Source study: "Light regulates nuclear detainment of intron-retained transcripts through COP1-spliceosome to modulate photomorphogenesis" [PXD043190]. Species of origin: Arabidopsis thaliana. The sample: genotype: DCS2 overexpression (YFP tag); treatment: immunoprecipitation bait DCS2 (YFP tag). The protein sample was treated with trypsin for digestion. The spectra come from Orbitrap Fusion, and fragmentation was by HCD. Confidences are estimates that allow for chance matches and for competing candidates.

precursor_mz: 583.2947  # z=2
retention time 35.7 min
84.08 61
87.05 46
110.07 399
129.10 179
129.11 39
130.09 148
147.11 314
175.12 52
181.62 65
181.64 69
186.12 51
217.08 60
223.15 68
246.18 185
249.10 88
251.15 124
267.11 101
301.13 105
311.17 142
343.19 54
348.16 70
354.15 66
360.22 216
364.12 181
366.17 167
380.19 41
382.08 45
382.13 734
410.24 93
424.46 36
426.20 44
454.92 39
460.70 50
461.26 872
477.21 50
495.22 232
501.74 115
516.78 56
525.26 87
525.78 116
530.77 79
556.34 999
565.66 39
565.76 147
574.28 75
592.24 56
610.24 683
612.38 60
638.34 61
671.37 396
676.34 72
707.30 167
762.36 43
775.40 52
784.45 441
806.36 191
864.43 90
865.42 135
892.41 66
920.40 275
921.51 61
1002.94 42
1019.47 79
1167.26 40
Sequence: DEHLDPVNVK
Posterior probability: 99%
Formula: C50H80N14O18; Calculated mass: 1164.5775 Da; Precursor error: -2.3 ppm; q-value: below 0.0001; Neutral mass: 1164.575 Da
What each peak is: imm(K-NH3) at 84.08, imm(N) at 87.05, imm(H) at 110.07, y1-H2O+ at 129.10, y1-NH3+ at 130.09, y1+ at 147.11, a2+ at 217.08, int HL-CO at 223.15, y2+ at 246.18, int EH-H2O at 249.10, int HL at 251.15, int EH at 267.11, int PVN at 311.17, y3-NH3+ at 343.19, b6++ at 354.15, y3+ at 360.22, b3-H2O+ at 364.12, int HLD at 366.17, int EHL at 380.19, b3+ at 382.13, int PVNV at 410.24, int DPVN at 426.20, y8++ at 461.26, b4-H2O+ at 477.21, b4+ at 495.22, y9-H2O++ at 516.78, y9++ at 525.78, y5+ at 556.34, parent-H2O++ at 574.28, b5-H2O+ at 592.24, b5+ at 610.24, y6+ at 671.37, b6+ at 707.30, y7+ at 784.45, b7+ at 806.36, a8+ at 892.41, b8+ at 920.40, y8+ at 921.51, b9+ at 1019.47